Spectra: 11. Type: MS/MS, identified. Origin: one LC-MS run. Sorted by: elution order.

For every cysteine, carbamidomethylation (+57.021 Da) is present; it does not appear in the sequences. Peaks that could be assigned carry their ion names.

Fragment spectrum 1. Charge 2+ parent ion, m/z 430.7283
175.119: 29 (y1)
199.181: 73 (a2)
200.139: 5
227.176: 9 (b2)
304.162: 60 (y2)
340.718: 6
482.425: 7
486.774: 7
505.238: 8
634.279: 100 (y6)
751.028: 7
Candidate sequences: {"LISGADER": "good"}
Mods: none
Elemental formula: C35H61N11O14
Explained intensity: 87%

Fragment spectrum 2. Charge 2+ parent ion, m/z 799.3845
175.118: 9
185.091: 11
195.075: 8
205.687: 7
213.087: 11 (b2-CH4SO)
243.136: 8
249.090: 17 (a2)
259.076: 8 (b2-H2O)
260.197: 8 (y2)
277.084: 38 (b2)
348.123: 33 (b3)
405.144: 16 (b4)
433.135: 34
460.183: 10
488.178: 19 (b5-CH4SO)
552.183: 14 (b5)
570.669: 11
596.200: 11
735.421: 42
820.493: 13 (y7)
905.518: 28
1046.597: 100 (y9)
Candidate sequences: {"M(+15.99)EAGM(+15.99)PESFNVLIK": "good"}
Mods: oxidation on M1 and oxidation on M5
Elemental formula: C69H112N16O23S2
Explained intensity: 61%

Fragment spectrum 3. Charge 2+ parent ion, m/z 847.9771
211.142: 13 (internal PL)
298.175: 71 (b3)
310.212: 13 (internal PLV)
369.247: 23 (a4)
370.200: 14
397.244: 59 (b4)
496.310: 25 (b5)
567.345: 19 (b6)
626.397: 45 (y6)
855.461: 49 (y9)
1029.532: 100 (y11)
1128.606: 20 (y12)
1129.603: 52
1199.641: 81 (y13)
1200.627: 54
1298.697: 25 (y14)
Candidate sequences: {"SPLVVAVSSGGDAPVLAR": "good"}
Mods: none
Elemental formula: C74H127N21O24
Explained intensity: 82%

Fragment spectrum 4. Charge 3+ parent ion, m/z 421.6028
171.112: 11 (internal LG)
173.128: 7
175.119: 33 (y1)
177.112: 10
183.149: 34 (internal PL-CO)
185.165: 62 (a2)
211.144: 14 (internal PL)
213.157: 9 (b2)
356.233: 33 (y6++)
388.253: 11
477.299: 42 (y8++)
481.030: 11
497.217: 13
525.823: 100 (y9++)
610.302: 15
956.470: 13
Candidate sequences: {"LVPLELRPLGR": "good"}
Mods: none
Elemental formula: C58H103N17O14
Explained intensity: 81%

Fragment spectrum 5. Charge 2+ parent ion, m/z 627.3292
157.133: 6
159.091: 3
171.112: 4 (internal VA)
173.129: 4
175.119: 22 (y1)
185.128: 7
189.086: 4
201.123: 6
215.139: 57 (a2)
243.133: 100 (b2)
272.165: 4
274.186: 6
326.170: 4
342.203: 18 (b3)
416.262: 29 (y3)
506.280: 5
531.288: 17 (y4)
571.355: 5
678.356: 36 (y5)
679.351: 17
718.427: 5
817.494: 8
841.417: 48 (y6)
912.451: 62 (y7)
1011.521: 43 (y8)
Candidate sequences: {"LEVAYFDQLR": "firm"}
Mods: none
Elemental formula: C58H88N14O17
Explained intensity: 84%

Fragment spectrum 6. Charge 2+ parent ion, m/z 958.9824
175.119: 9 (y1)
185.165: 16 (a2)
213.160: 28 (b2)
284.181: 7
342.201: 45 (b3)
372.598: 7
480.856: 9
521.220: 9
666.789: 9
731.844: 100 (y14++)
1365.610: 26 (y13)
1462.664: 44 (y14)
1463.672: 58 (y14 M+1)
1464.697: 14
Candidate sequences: {"VIELPPGSATEFSADIDR": "good"}
Mods: none
Elemental formula: C84H133N21O30
Explained intensity: 86%

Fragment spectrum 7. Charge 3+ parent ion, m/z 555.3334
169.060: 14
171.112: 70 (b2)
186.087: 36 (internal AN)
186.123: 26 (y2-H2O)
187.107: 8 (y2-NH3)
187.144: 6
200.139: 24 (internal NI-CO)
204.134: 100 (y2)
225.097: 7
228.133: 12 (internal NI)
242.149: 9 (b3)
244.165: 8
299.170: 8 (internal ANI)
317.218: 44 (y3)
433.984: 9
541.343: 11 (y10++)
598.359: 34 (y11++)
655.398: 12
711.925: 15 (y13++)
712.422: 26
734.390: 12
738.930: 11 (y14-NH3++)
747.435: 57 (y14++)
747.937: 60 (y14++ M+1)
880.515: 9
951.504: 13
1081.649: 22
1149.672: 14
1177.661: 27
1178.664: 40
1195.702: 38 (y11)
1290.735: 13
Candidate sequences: {"AVANINGPIRDLLLGK": "good"}
Mods: none
Elemental formula: C74H130N22O21
Explained intensity: 71%

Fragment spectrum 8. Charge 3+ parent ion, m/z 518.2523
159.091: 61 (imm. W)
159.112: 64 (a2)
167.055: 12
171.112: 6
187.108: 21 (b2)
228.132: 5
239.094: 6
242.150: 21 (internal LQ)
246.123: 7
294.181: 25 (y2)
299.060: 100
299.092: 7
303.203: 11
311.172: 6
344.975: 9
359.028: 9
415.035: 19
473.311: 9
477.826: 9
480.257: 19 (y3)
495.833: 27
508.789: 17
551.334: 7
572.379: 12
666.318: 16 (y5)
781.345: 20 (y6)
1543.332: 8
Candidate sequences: {"SVLQSWADGEWFK": "good"}
Mods: none
Elemental formula: C73H101N17O21
Explained intensity: 46%

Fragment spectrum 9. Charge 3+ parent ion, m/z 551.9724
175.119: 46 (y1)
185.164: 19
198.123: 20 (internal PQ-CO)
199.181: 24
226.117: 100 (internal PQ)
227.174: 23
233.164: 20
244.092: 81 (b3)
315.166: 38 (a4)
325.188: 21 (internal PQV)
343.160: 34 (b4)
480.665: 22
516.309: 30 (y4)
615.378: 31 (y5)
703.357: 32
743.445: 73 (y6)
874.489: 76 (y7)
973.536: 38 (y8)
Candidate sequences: {"AGDVIPQVMQVVLER": "firm"}
Mods: none
Elemental formula: C72H124N20O22S
Explained intensity: 81%

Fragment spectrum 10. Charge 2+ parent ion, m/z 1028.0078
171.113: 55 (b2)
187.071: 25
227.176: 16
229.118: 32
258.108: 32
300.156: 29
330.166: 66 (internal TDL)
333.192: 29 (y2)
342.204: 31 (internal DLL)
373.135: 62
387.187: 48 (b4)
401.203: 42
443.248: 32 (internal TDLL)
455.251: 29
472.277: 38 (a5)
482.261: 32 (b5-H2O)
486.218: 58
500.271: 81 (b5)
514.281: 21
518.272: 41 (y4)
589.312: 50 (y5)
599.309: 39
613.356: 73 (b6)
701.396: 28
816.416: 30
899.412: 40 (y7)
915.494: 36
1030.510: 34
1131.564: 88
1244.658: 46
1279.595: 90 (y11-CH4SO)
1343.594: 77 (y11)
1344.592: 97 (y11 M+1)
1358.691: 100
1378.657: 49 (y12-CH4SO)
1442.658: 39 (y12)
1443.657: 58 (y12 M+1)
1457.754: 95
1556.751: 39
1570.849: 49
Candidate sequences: {"AVTDLLVSDLEYM(+15.99)AGQWK": "firm"}
Mods: oxidation on M13
Elemental formula: C92H143N21O30S
Explained intensity: 53%

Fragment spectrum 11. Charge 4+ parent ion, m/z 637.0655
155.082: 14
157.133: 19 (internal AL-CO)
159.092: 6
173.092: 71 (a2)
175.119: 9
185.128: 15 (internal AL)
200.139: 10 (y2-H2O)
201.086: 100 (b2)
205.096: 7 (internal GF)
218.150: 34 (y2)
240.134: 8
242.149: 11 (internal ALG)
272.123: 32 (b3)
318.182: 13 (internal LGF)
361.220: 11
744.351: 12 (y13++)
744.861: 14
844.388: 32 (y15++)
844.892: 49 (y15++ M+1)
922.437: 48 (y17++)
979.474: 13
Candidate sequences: {"AEALGFLGVAESATHHEMAELYAK": "good"}
Mods: none
Elemental formula: C113H173N29O36S
Explained intensity: 86%

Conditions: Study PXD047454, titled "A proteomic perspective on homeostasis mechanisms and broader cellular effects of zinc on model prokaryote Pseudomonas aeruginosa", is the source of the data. The sample originates from Pseudomonas aeruginosa PAO1. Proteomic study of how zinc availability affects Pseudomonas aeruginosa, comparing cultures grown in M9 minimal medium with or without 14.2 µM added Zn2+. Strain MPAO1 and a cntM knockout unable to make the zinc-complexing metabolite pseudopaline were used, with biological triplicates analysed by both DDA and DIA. The sample was digested using trypsin. The measurements were made on Q Exactive.